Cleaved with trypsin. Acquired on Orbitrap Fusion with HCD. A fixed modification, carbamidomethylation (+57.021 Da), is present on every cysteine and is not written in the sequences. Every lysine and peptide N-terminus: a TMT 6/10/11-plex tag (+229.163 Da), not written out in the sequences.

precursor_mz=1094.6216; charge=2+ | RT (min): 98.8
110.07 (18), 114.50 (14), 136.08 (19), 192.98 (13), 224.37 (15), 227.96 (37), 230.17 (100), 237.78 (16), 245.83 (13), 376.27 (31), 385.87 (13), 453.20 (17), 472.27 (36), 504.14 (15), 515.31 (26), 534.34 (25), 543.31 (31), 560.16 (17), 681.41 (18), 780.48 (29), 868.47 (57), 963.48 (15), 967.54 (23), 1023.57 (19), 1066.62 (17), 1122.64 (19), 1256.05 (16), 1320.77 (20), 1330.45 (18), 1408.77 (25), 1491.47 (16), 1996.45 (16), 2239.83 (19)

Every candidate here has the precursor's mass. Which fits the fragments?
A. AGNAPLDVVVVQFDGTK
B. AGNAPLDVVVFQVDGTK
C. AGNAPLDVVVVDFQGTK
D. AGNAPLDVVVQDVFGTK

Best fit: D

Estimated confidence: 0.99
Interpreted peaks:
- y1, 376.27
- y3, 534.34
- y4, 681.41
- y5, 780.48
- y7, 1023.57
- y8, 1122.64
- y10, 1320.77
- b3, 472.27
- b4, 543.31
- b7, 868.47
- b8, 967.54
- b9, 1066.62
- b12, 1408.77
- a4, 515.31
- intact tag, 230.17